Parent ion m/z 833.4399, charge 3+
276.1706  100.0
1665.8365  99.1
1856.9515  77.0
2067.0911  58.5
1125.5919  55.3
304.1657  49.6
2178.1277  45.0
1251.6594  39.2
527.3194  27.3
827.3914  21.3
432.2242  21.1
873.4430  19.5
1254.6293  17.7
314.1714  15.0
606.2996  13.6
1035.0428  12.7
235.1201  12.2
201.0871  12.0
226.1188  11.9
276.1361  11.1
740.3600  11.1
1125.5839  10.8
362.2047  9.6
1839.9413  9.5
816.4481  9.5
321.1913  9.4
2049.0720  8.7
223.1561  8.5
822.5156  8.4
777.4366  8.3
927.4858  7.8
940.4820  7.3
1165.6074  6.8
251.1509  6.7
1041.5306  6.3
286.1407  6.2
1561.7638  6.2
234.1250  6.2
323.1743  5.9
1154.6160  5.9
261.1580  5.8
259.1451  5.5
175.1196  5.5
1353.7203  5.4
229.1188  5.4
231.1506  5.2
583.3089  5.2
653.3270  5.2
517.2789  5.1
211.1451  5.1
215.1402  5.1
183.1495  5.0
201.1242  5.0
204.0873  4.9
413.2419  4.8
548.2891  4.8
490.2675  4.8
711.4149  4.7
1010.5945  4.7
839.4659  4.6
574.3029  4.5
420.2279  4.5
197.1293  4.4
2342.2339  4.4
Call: (cam)-VFQPLPHENKPLTLSSYQTNK [90%]
Mods: carbamidomethylation on the N-terminus
Monoisotopic mass: 2497.2965 Da
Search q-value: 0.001
Protein match: Cystatin-B (Cstb, Q62426)
Residues: 69-89
Species: Mus musculus
Precursor neutral mass: 2497.298 Da
Fragment annotation:
183.15	internal PL-CO
197.13	internal LT-H2O
201.12	internal LS
211.15	internal PL
215.14	internal LT
226.12	internal QP
235.12	internal PH
261.16	y2
276.14	internal FQ
276.17	a2
304.17	b2
362.20	y3
432.22	b3
490.27	y4
574.30	internal PLPHE
606.30	internal PHENK
653.33	y5
740.36	y6
827.39	y7
940.48	y8
1041.53	y9
1154.62	y10
1251.66	y11
1839.94	y16-NH3
1856.95	y16
2049.07	y18-H2O
2067.09	y18
2178.13	y19-NH3
2342.23	y20

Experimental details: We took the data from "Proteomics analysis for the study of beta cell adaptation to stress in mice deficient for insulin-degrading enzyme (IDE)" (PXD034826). Derived from Mus musculus. Conditions of this sample: strain: NOD; material: pancreatic islets. The proteins had been digested by trypsin. Mass spectrometer used: timsTOF. Multiply charged fragments may be listed at their singly charged m/z, since the data were charge-deconvoluted.